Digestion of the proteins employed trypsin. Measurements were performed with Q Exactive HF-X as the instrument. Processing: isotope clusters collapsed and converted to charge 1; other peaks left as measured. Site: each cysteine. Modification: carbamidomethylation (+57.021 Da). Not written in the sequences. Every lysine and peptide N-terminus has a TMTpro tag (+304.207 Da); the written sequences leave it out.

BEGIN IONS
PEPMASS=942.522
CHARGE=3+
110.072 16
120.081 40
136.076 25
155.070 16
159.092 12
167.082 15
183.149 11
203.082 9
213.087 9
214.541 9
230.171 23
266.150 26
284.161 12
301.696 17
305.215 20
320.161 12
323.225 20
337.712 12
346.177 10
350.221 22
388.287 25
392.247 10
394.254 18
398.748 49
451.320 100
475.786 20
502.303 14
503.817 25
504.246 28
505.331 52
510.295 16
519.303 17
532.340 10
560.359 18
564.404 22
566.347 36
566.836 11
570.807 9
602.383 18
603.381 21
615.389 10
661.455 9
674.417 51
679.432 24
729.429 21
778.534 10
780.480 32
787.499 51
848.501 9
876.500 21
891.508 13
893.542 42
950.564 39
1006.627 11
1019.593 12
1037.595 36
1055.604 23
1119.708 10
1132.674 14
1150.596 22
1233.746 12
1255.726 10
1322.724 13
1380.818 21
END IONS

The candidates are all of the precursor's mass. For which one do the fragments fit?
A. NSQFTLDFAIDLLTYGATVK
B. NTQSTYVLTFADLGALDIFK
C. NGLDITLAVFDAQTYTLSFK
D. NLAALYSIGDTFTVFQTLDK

Option D: NLAALYSIGDTFTVFQTLDK. Count of matched b and y ions: 1 for A, 1 for B, 1 for C and 13 for D.

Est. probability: 0.99
Matched peaks:
- y1, 451.320
- b5, 787.499
- b4, 674.417
- immonium F, 120.081
- b6, 950.564
- y2, 566.347
- b7, 1037.595
- y4, 780.480
- immonium Y, 136.076
- y3, 679.432
- y6, 1055.604
- b3, 603.381
- cleaved tag, 305.215
- y6-H2O++, 519.303
- b8-H2O, 1132.674
- y5-NH3, 891.508
- b10, 1322.724
- b7-H2O, 1019.593
- b2, 532.340
- y8, 1255.726